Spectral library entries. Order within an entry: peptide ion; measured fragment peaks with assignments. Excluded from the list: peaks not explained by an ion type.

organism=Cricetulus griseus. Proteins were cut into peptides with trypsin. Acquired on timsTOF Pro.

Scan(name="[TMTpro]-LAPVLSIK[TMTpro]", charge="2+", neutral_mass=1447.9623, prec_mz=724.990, data={305.214: (35, "cleaved tag"), 390.304: (45, "a1+"), 418.299: (138, "b1+"), 451.320: (78, "y1+"), 461.339: (21, "a2+"), 489.335: (163, "b2+"), 564.403: (46, "y2+"), 651.435: (100, "y3+"), 657.460: (29, "a4+"), 685.457: (77, "b4+"), 764.519: (82, "y4+"), 798.540: (72, "b5+"), 867.559: (21, "b6-H2O+"), 885.573: (59, "b6+"), 960.641: (195, "y6+"), 980.646: (20, "b7-H2O+"), 998.655: (31, "b7+"), 1031.679: (93, "y7+"), 1448.965: (999, "prec+")})
Estimated probability: 99%